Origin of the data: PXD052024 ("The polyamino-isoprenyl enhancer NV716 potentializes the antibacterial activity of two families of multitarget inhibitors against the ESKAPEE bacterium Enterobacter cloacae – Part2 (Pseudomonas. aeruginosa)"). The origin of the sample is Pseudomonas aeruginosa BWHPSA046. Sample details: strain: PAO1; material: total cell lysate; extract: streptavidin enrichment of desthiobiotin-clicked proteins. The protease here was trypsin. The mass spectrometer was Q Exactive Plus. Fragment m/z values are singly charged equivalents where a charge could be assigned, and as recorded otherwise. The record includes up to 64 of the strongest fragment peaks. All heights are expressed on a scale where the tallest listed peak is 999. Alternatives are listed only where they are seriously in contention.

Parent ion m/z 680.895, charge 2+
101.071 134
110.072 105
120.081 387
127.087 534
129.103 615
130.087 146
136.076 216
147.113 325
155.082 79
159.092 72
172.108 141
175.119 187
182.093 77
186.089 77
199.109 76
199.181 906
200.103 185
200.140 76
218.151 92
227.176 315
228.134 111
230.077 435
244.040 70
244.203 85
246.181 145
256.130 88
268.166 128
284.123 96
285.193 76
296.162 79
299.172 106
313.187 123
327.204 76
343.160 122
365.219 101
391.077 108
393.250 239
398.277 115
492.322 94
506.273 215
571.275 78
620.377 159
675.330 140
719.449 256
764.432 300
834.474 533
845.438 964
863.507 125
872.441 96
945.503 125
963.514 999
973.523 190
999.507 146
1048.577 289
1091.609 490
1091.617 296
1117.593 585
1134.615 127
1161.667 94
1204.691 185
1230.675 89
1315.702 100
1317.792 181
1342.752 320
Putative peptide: ILK[+43.0058]EDVQVFVK
Match probability: 0.90
PTMs: carbamylation on K3
Elemental formula: C63H105N15O18
Monoisotopic mass: 1359.7762 Da
Share of listed intensity explained: 46%
Source protein: Dihydrolipoyllysine-residue acetyltransferase component of pyruvate dehydrogenase complex (aceF, Q59638)
Order taken from the database: none
What each peak is: 101.07 (immonium Q), 120.08 (immonium F), 129.10 (y1-H2O), 130.09 (y1-NH3), 147.11 (y1), 199.18 (a2), 227.18 (b2), 246.18 (y2), 327.20 (int. VQV), 343.16 (int. DVQ), 393.25 (y3), 398.28 (b3), 492.32 (y4), 620.38 (y5), 719.45 (y6), 834.47 (y7), 945.50 (y8-H2O), 963.51 (y8), 1117.59 (y9-NH3), 1134.62 (y9), 1230.68 (y10-NH3)